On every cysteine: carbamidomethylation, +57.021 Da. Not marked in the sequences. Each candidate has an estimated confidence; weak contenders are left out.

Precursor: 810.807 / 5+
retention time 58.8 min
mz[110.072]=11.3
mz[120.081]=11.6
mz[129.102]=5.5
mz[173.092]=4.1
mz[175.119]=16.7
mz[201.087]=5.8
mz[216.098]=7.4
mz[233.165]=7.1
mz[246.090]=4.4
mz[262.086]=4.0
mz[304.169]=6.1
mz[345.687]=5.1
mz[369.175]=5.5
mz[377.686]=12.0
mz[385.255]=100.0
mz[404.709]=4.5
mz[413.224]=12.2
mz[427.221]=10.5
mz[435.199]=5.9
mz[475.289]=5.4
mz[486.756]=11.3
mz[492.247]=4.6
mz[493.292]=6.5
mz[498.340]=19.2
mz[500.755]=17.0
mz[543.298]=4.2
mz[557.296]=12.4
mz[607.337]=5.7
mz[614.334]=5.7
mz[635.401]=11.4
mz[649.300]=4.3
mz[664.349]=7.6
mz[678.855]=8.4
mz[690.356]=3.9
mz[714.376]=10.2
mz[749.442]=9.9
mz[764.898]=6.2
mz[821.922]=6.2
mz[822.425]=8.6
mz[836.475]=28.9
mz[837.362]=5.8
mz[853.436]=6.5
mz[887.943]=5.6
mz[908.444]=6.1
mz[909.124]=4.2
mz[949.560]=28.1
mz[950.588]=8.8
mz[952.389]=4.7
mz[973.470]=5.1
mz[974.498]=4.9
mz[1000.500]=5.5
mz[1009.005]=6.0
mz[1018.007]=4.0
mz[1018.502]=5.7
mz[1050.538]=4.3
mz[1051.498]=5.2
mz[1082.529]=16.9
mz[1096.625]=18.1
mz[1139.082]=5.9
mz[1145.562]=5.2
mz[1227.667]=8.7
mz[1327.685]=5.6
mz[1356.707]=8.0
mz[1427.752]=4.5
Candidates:
1. KNLHNM(ox)VFIVDPAHETTAELMNTAEMFLSNHIPLR, probability 99%
PTMs: oxidation on M6
Theoretical neutral mass: 4048.9961 Da
Share of listed intensity explained: 82%
Cleavages seen: 23 of 34
Protein: UDP-glucose:glycoprotein glucosyltransferase 1 (UGGT1, Q9NYU2)
Precursor neutral mass: 4048.999 Da
Order not fixed by the main ion series: K1-H4, V10-D11, P12-A18, P33-L34
Fragment annotation: {"y3": 385.255, "y7": 836.475, "y8": 949.560, "y4": 498.340, "y9": 1096.625, "b8 2+": 500.755, "b19 2+": 1082.529, "y1": 175.119, "b9 2+": 557.296, "b6 2+": 377.686, "imm(F)": 120.081, "y5": 635.401, "imm(H)": 110.072, "b7 2+": 427.221, "y12 2+": 714.376, "y6": 749.442, "y10": 1227.667, "y14 2+ M+1": 822.425, "y11 2+": 678.855, "y11": 1356.707, "b11 2+": 664.349, "NT internal": 216.098, "b4": 493.292, "b7": 853.436, "y13 2+": 764.898, "y14 2+": 821.922, "b5 2+": 304.169, "y24 3+": 908.444, "b18-H2O 2+": 1009.005, "PAHE internal": 435.199, "b20 2+": 1139.082, "AE internal": 201.087, "b5": 607.337, "y10 2+": 614.334, "b18 2+ M+1": 1018.502, "b11": 1327.685, "b8": 1000.500, "b6-NH3 2+": 369.175, "y8 2+": 475.289, "b8-NH3 2+": 492.247, "y12": 1427.752, "MN internal": 246.090, "TA internal": 173.092, "b18 2+": 1018.007, "NM(ox) internal": 262.086}

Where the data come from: Origin (species): Homo sapiens. Digestion enzyme: trypsin. These are HCD spectra.